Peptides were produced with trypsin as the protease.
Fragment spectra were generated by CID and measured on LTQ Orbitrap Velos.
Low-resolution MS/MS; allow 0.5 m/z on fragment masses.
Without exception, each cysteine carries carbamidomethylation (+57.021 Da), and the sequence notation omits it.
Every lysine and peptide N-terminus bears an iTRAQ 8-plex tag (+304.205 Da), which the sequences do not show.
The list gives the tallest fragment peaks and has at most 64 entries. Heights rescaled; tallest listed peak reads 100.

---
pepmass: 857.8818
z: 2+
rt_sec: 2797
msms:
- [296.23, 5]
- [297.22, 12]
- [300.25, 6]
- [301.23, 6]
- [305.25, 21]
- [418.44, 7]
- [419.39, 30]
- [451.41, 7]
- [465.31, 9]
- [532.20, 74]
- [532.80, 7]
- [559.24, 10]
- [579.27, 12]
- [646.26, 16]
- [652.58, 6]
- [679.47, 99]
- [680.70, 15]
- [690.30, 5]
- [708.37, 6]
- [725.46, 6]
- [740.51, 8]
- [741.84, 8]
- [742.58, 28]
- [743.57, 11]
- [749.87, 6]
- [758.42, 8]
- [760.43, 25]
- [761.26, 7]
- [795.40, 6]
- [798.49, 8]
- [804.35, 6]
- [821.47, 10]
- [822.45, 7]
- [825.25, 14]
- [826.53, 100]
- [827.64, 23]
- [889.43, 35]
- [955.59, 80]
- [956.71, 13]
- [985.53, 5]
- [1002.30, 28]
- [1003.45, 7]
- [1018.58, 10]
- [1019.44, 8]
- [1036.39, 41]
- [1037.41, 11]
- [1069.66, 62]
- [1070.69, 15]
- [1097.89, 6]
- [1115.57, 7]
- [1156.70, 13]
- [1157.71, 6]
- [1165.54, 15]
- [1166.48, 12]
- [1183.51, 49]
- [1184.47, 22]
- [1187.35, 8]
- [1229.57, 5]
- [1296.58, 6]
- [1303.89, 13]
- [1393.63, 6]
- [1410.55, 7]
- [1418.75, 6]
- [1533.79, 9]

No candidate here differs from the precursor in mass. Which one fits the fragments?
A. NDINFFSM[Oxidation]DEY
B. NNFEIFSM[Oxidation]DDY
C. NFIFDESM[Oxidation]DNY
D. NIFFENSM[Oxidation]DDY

Candidate D.

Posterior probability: 0.99
Annotation: y2 at 297.22, b1 at 419.39, y4 at 559.24, y5 at 646.26, b3 at 679.47, y6 at 760.43, y6 13C at 761.26, a4 at 798.49, b4 at 826.53, b4 13C at 827.64, y7 at 889.43, b5 at 955.59, b5 13C at 956.71, y8 at 1036.39, y8 13C at 1037.41, b6 at 1069.66, b6 13C at 1070.69, b7 at 1156.70, b7 13C at 1157.71, y9-H2O at 1165.54, y9 at 1183.51, y9 13C at 1184.47, y10 at 1296.58, b9 at 1418.75, b10 at 1533.79